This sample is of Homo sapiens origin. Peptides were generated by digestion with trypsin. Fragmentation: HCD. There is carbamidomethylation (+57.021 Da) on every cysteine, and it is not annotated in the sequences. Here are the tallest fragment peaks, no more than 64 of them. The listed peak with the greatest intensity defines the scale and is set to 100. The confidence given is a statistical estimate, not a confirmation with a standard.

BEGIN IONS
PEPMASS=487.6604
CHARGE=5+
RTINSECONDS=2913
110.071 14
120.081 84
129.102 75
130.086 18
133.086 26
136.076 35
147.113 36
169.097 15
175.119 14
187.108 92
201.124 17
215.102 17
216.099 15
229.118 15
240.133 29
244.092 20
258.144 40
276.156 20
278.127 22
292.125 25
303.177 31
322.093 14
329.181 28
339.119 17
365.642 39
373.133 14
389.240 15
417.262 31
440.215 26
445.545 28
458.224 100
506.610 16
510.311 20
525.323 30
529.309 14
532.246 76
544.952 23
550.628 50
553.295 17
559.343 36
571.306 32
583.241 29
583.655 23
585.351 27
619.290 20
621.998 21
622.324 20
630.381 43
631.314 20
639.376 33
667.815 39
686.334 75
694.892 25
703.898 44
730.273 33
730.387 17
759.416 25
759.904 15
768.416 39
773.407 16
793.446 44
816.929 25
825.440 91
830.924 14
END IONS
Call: KEAELDVNEELDKKYAGLLEK - high
PTMs: none | Calculated monoisotopic mass: 2433.2639 Da | Matched intensity: 63% | Bonds covered: 16 of 20 | Organism: Homo sapiens | Stretches of unproven order: K1-E2, L11-D12, G17-L18
Annotation: 458.224 [b4]; 187.108 [internal-DV-CO]; 825.440 [y14^2]; 129.102 [y1-H2O]; 686.334 [b6]; 550.628 [y14^3]; 793.446 [y7]; 703.898 [y12^2]; 630.381 [y6]; 258.144 [b2]; 768.416 [y13^2]; 559.343 [y5]; 147.113 [y1]; 136.076 [imm Y]; 639.376 [y11^2]; 571.306 [b5]; 525.323 [y9^2]; 240.133 [b2-H2O]; 329.181 [b3]; 440.215 [b4-H2O]; 694.892 [y12-H2O^2]; 759.416 [y13-H2O^2]; 816.929 [y14-NH3^2]; 583.655 [y15^3]; 621.998 [y16^3]; 244.092 [internal-NE]; 276.156 [y2]; 130.086 [y1-NH3]; 201.124 [internal-LD-CO]; 553.295 [b5-H2O]; 215.102 [internal-DV]; 229.118 [internal-LD]; 759.904 [y13-NH3^2]; 389.240 [y3]; 216.099 [internal-NE-CO]; 373.133 [internal-NEE]